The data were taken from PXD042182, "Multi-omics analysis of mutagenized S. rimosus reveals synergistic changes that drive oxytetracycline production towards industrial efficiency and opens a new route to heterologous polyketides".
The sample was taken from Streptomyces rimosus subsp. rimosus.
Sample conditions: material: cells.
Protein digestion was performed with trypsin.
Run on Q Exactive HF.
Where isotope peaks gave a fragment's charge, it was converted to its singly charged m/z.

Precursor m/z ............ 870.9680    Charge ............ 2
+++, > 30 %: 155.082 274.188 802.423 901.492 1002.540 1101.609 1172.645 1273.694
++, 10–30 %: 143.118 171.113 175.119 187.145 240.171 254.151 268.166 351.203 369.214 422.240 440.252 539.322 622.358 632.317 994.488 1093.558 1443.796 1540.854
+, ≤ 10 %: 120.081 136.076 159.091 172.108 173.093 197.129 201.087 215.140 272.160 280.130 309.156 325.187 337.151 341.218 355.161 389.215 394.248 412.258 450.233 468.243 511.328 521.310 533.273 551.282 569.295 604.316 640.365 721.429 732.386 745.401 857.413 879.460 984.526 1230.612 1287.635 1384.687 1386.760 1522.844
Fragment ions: int GL-CO 143.118 | int PG 155.082 | immonium W 159.091 | int GL 171.113 | a2+ 173.093 | y1+ 175.119 | int LT-CO 187.145 | int LT-H2O 197.129 | b2+ 201.087 | int LT 215.140 | int GLT-H2O 254.151 | int PGL 268.166 | int GLT 272.160 | y2+ 274.188 | b3-H2O+ 280.130 | b4-H2O+ 337.151 | b4+ 355.161 | int PGLT 369.214 | y3+ 389.215 | a5+ 440.252 | b5-H2O+ 450.233 | b5+ 468.243 | int PGLTAV 539.322 | b6-H2O+ 551.282 | b6+ 569.295 | y5+ 632.317 | y6+ 745.401 | y7+ 802.423 | y8+ 901.492 | y9-H2O+ 984.526 | y9+ 1002.540 | y10+ 1101.609 | y11+ 1172.645 | y12+ 1273.694 | y14+ 1443.796 | y15-H2O+ 1522.844 | y15+ 1540.854
Candidate peptides:
  EAPGLTAVTVGLGWDVR (0.99)
Mods: none; Theoretical neutral mass: 1739.9206 Da; Explained intensity: 78%; Backbone bonds with an ion: 14 of 16; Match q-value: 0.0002; Order not shown by the fragments: E1-A2, G13-W14